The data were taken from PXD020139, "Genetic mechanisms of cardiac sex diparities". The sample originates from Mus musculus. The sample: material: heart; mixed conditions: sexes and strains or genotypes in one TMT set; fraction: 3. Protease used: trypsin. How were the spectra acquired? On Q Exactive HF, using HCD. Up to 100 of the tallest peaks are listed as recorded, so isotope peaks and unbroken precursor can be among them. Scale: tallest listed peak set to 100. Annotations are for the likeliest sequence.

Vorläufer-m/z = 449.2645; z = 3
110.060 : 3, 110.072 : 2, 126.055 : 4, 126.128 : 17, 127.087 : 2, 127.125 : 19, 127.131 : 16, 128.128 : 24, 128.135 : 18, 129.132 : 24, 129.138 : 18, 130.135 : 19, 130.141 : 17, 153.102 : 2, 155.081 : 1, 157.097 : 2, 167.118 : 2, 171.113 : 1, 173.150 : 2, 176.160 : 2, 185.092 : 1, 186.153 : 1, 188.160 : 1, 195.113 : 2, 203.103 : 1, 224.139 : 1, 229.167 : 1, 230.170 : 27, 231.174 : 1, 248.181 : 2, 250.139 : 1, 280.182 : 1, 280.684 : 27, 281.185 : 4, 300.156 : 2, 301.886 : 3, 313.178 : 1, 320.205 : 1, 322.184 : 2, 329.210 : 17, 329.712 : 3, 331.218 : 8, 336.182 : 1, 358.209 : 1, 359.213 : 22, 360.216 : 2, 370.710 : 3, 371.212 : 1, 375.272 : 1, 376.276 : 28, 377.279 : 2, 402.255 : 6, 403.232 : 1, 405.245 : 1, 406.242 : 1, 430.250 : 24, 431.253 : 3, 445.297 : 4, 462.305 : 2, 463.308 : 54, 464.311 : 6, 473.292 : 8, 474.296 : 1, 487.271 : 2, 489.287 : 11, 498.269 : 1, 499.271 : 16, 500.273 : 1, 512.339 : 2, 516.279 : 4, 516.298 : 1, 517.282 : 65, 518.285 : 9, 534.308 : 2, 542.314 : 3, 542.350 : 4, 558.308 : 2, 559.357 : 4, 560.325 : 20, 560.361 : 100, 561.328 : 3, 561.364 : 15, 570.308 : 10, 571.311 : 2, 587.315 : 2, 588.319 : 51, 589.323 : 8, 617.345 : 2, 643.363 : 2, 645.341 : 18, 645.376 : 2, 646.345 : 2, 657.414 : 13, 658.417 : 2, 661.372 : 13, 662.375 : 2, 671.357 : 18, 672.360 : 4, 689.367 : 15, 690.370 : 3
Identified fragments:
  126.128 reporter ion
  127.125 reporter ion
  127.131 reporter ion
  128.128 reporter ion
  128.135 reporter ion
  129.132 reporter ion
  129.138 reporter ion
  130.135 reporter ion
  130.141 reporter ion
  157.097 PS-CO internal
  167.118 PP-CO internal
  185.092 PS internal
  195.113 PP internal
  230.170 tag ion
  231.174 tag ion isotope
  280.684 y(3)++
  281.185 y(3)++ isotope
  320.205 y(4)-H2O++
  329.210 y(4)++
  329.712 y(4)++ isotope
  331.218 a(1)
  359.213 b(1)
  360.216 b(1) isotope
  376.276 y(1)
  377.279 y(1) isotope
  402.255 a(2)
  430.250 b(2)
  431.253 b(2) isotope
  445.297 y(2)-H2O
  463.308 y(2)
  464.311 y(2) isotope
  489.287 a(3)
  499.271 b(3)-H2O
  500.273 b(3)-H2O isotope
  517.282 b(3)
  518.285 b(3) isotope
  542.350 y(3)-H2O
  560.325 a(4)
  560.361 y(3)
  561.328 a(4) isotope
  561.364 y(3) isotope
  570.308 b(4)-H2O
  571.311 b(4)-H2O isotope
  588.319 b(4)
  589.323 b(4) isotope
  657.414 y(4)
  658.417 y(4) isotope
  661.372 a(5)
  662.375 a(5) isotope
  671.357 b(5)-H2O
  672.360 b(5)-H2O isotope
  689.367 b(5)
  690.370 b(5) isotope
Candidates, best first:
- [TMT6plex]-EASATPPSK[TMT6plex], 0.99
Modified residues: a TMT 6/10/11-plex tag on the N-terminus and a TMT 6/10/11-plex tag on K9 | Theoretical neutral mass: 1344.7655 Da | Mass error: +4.6 ppm | From protein: Nascent polypeptide-associated complex subunit alpha, muscle-specific form (Naca, P70670) | Residues: 1315-1323